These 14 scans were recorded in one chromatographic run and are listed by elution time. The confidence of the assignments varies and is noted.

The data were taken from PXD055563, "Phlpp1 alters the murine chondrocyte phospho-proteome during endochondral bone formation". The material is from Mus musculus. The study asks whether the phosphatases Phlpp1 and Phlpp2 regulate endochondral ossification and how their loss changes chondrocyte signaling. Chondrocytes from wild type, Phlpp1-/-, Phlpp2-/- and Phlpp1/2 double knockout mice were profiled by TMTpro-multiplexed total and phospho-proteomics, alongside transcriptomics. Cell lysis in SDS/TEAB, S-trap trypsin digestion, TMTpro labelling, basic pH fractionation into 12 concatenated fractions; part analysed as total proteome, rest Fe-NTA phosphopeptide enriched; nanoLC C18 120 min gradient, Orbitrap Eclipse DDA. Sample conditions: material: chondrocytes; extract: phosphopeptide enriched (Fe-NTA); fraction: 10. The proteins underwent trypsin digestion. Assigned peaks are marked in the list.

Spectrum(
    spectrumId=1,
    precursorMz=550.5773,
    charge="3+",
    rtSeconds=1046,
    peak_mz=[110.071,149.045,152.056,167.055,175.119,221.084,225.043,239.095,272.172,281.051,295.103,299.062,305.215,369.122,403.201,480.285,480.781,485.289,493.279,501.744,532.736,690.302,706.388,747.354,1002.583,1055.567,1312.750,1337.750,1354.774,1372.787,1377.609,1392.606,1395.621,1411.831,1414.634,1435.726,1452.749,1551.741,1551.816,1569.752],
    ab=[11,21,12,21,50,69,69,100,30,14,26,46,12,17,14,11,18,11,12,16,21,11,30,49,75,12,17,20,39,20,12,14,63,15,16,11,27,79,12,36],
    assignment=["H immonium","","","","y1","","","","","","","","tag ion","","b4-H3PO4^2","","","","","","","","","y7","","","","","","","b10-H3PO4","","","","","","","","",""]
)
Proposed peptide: [TMTpro]-RC[Carbamidomethyl]S[Phospho]DGGGHTYR [about even, 60%]

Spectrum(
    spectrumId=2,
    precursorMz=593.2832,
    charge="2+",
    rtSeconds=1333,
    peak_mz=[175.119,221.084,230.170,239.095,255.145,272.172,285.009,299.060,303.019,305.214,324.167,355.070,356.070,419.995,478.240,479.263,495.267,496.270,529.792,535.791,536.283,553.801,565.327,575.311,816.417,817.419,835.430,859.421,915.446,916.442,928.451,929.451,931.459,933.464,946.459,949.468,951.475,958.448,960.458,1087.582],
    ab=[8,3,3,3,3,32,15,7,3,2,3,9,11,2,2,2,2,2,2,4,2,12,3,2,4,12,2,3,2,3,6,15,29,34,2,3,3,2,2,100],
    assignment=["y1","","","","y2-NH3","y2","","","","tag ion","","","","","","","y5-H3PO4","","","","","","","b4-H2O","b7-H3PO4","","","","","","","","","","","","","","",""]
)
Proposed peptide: [TMTpro]-GSGSPGS[Phospho]PR [about even, 60%]; or [TMTpro]-GSGS[Phospho]PGSPR [less likely, 25%]
Positional isomers that this scan does not fully resolve.

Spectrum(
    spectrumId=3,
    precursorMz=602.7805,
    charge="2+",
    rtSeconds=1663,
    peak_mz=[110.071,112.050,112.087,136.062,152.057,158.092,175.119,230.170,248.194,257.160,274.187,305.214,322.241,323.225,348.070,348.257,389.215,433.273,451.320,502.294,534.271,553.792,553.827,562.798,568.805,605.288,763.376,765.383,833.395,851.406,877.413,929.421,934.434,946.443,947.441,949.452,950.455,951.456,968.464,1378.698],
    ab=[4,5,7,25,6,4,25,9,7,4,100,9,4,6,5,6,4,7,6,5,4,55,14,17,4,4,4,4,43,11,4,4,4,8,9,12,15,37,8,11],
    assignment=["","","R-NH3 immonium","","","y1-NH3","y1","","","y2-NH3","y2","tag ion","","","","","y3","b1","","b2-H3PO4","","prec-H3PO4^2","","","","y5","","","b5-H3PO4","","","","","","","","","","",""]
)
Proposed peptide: [TMTpro]-QS[Phospho]SEDVR [almost certain, 98%]

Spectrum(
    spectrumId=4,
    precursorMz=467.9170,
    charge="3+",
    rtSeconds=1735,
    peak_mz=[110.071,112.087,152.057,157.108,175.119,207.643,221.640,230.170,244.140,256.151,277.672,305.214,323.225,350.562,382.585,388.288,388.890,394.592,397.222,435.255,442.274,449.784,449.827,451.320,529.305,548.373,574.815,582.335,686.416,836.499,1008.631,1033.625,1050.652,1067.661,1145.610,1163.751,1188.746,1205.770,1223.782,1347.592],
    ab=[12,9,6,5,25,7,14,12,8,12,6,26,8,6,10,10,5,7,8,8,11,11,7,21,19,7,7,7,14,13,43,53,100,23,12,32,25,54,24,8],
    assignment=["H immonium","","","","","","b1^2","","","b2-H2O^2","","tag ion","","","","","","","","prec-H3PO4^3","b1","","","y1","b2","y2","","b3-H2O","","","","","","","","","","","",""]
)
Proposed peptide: [TMTpro]-HSASS[Phospho]PK[TMTpro] [about even, 55%]; or [TMTpro]-HSAS[Phospho]SPK[TMTpro] [less likely, 30%]; or [TMTpro]-HS[Phospho]ASSPK[TMTpro] [less likely, 10%]
Positional isomers that this scan does not fully resolve.

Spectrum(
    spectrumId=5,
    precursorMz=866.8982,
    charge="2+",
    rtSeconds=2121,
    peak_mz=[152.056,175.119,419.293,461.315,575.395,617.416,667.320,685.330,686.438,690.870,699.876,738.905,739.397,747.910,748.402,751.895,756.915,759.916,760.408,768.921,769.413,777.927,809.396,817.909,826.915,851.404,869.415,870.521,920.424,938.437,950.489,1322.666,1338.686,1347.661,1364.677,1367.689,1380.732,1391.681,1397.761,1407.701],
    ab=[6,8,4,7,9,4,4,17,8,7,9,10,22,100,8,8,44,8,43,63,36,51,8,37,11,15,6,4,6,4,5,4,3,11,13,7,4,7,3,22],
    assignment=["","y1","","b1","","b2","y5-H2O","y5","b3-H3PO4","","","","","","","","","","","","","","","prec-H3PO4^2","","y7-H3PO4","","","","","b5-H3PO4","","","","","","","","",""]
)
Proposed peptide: [TMTpro]-RRS[Phospho]PS[Phospho]PYYSR [highly likely, 95%]

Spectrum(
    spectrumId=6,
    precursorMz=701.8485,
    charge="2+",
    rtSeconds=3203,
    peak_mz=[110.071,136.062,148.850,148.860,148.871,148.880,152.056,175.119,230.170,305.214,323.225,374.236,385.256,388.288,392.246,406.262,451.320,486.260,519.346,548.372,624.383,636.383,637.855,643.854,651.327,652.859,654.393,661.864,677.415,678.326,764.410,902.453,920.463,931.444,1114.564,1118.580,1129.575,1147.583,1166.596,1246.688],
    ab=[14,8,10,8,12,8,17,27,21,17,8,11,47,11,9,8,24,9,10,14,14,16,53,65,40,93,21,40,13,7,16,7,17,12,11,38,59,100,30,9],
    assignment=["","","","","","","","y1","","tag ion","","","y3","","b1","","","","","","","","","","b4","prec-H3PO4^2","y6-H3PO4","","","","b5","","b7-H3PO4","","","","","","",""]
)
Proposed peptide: [TMTpro]-SSGDLSS[Phospho]PIR [highly likely, 90%]; or [TMTpro]-SSGDLS[Phospho]SPIR [less likely, 10%]
Positional isomers that this scan does not fully resolve.

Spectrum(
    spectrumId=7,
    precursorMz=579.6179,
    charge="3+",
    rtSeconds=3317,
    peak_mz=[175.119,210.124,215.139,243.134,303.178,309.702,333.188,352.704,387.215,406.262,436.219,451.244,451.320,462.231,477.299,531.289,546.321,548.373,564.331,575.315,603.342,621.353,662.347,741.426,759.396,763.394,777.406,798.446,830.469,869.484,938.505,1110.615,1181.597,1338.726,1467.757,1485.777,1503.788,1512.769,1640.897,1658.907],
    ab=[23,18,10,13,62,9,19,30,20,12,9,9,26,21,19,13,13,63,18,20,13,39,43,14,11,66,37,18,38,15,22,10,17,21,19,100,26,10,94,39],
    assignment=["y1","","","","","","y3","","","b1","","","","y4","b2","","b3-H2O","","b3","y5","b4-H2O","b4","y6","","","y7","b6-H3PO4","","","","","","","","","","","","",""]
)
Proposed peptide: [TMTpro]-TASGS[Phospho]SVTSLEGTR [about even, 55%]; or [TMTpro]-TASGSS[Phospho]VTSLEGTR [about even, 40%]
Positional isomers that this scan does not fully resolve.

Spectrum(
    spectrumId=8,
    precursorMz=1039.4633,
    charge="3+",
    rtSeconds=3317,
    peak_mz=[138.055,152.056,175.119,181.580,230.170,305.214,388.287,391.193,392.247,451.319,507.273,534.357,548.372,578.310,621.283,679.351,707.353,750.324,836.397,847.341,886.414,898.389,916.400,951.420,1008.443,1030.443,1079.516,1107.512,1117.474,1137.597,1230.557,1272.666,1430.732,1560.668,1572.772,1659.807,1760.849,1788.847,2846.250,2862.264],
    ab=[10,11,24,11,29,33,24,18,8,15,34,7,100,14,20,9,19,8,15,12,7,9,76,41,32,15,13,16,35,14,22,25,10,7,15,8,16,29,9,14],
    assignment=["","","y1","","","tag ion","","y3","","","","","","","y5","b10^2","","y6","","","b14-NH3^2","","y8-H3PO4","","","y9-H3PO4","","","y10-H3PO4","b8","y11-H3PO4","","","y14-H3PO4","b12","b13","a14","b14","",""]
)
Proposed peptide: [TMTpro]-RGPNYTSGYGTNSELSNPS[Phospho]ETESER [almost certain, 99%]

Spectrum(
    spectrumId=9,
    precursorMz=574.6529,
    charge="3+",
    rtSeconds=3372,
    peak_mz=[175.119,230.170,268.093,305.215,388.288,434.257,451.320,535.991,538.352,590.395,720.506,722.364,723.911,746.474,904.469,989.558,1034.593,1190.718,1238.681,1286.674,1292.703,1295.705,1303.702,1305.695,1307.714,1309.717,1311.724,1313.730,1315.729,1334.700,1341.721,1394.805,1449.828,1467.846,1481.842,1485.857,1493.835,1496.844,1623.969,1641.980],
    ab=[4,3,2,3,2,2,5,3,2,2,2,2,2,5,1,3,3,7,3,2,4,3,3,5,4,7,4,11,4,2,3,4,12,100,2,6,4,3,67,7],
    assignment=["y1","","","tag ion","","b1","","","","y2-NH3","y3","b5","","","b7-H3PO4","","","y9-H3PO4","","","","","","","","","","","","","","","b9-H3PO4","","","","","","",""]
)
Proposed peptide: [TMTpro]-EGGSSLS[Phospho]IK[TMTpro]R [highly likely, 85%]

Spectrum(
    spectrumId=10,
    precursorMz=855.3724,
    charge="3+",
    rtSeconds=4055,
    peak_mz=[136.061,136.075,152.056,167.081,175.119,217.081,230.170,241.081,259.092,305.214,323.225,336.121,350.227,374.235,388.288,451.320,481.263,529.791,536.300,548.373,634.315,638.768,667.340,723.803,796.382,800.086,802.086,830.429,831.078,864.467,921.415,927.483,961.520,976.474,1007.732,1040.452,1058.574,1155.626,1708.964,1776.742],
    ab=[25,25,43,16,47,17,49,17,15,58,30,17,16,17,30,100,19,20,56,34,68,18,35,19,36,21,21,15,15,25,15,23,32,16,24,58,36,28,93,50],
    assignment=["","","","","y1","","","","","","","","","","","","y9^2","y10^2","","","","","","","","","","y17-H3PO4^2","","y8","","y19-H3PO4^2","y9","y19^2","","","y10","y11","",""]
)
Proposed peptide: [Acetyl]-MNSGT[Phospho]PPPS[Phospho]PSGPPPPPAPQPQAR [about even, 50%]; or [Acetyl]-MNSGT[Phospho]PPPSPS[Phospho]GPPPPPAPQPQAR [less likely, 20%]; or [Acetyl]-MNS[Phospho]GTPPPS[Phospho]PSGPPPPPAPQPQAR [less likely, 10%]
Positional isomers that this scan does not fully resolve.

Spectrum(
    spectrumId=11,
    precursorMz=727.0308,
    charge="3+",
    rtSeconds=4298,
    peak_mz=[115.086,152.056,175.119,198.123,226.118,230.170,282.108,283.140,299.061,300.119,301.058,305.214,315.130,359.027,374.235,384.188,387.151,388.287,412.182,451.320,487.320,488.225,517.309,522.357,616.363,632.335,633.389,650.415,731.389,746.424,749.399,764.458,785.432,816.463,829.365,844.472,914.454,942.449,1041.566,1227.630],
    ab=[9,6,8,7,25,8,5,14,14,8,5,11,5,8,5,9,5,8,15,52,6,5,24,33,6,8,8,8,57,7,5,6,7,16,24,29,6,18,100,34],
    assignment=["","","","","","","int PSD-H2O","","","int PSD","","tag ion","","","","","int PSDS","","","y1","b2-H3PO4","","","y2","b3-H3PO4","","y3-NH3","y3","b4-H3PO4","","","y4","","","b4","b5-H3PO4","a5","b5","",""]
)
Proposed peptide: [TMTpro]-S[Phospho]LEDIPSDSSNQAK[TMTpro] [almost certain, 99%]

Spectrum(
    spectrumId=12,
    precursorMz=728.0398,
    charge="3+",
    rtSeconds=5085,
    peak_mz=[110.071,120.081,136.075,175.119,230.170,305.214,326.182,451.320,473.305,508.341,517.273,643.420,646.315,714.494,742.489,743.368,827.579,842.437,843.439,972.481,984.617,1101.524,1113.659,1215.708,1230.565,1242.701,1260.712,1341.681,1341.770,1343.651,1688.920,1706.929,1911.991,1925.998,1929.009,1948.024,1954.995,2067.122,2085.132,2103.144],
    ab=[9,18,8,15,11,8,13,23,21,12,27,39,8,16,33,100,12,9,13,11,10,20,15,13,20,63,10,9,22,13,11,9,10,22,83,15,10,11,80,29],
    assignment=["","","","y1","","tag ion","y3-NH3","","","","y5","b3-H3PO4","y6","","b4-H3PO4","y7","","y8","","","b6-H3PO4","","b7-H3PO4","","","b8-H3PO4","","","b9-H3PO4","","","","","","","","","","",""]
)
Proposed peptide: [TMTpro]-RLS[Phospho]VLEEEVPESSPAR [almost certain, 99%]

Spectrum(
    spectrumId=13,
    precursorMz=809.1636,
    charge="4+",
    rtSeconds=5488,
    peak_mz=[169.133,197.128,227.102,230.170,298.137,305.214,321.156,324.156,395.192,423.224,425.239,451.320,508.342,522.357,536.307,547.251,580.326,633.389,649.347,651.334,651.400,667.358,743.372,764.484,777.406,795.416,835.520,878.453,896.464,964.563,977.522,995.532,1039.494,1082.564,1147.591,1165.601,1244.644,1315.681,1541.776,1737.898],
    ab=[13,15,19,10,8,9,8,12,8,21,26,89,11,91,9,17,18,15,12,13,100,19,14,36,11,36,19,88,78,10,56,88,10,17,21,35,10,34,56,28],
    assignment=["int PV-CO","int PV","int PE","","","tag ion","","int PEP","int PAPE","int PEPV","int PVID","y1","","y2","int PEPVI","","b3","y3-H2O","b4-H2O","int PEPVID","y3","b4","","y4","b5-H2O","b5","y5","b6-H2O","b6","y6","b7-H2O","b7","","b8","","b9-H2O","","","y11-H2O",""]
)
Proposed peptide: [TMTpro]-SSTSQTVSTPAPEPVIDS[Phospho]TEAIEAK[TMTpro] [about even, 55%]; or [TMTpro]-SSTSQTVSTPAPEPVIDST[Phospho]EAIEAK[TMTpro] [less likely, 25%]; or [TMTpro]-SSTSQTVST[Phospho]PAPEPVIDSTEAIEAK[TMTpro] [less likely, 15%]
Positional isomers that this scan does not fully resolve.

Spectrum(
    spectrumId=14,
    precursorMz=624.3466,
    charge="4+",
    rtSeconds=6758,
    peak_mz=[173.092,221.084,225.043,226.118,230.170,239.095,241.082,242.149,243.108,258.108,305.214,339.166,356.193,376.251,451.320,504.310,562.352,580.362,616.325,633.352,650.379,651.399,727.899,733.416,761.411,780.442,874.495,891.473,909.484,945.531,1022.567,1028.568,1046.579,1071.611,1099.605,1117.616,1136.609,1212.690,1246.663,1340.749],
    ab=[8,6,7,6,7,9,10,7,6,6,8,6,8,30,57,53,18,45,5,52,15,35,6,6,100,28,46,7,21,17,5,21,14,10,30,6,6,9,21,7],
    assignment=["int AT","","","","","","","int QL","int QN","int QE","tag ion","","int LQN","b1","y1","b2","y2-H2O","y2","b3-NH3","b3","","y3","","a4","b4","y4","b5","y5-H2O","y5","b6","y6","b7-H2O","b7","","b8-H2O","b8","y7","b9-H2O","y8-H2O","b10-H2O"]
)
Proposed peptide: [TMTpro]-AQEQLATALQNLEEAEK[TMTpro] [almost certain, 99%]